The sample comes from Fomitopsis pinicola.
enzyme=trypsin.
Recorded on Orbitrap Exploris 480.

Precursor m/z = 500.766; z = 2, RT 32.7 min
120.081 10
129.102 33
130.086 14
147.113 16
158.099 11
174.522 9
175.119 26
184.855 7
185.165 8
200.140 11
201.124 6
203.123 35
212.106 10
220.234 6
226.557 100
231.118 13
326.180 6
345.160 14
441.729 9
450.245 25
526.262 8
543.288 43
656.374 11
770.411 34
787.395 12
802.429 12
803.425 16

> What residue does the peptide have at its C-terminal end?
Arginine, symbol R.

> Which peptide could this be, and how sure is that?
{"MVNLPAAER": "99%"}

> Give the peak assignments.
| m/z | ion |
|---|---|
| 175.119 | y1 |
| 203.123 | a2 |
| 231.118 | b2 |
| 345.160 | b3 |
| 526.262 | y5-NH3 |
| 543.288 | y5 |
| 656.374 | y6 |
| 770.411 | y7 |

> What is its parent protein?
Helicase C-terminal domain-containing protein (FOMPIDRAFT_1142996, S8EI76, Fomitopsis schrenkii), residues 1764 to 1772.